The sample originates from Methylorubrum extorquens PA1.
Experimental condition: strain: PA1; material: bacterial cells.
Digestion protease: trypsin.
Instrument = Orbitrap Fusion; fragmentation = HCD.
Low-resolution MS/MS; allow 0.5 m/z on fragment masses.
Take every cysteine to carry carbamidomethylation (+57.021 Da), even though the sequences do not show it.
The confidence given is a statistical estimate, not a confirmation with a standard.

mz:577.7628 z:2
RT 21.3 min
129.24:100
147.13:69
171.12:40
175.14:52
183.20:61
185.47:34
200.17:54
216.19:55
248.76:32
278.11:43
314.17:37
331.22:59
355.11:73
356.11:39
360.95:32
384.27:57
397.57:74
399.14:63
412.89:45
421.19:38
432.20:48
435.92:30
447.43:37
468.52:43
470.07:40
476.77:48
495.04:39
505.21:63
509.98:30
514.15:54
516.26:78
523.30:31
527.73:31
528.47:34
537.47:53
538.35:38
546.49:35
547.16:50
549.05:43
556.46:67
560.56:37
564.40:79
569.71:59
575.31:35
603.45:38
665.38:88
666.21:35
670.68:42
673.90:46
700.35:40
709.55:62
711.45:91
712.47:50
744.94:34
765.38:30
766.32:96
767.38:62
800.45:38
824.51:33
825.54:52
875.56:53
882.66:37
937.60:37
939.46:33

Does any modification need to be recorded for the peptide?
Yes, this peptide has oxidation on M5.

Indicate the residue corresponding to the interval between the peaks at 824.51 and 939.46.
A residue mass of 115.03, that of aspartate (D), matches the observed gap of 114.95.

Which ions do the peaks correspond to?
147.13: y1; 216.19: b2; 278.11: y2; 314.17: b3-NH3; 331.22: b3; 412.89: y7^2+; 564.40: y5; 711.45: y6; 712.47: y6 isotope; 824.51: y7; 939.46: y8

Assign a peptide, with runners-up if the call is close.
TNDLM(+15.99)QASMK [99%]

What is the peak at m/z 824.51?
m/z 824.51 is y7: the last 7 residues (LMQASMK), charge 1+.

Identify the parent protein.
Chaperone protein DnaK (dnaK, A9W6R7), residues 583 to 592.

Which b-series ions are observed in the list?
b2 and b3.

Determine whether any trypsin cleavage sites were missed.
Zero missed sites.